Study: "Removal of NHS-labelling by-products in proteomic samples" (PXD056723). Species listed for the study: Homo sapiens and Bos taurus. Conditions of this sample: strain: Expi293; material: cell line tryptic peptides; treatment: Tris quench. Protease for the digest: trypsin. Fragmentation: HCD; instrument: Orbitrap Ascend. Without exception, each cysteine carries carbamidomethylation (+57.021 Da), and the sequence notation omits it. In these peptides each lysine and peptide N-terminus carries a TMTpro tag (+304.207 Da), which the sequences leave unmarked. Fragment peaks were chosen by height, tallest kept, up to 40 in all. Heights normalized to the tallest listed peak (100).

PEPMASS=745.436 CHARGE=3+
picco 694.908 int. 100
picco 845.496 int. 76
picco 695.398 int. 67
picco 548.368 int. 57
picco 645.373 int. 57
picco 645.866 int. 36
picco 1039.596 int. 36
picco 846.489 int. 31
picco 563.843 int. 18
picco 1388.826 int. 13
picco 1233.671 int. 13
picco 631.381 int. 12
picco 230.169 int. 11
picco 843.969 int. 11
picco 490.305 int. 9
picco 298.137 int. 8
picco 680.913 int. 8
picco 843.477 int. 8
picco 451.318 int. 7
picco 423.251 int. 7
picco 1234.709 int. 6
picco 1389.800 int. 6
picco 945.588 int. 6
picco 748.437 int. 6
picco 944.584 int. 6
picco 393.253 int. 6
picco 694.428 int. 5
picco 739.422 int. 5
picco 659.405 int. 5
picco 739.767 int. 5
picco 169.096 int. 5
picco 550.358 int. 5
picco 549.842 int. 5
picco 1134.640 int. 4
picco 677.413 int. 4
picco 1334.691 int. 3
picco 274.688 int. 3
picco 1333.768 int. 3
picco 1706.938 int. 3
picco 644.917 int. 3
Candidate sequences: no peptide assigned
Precursor neutral mass: 2233.286 Da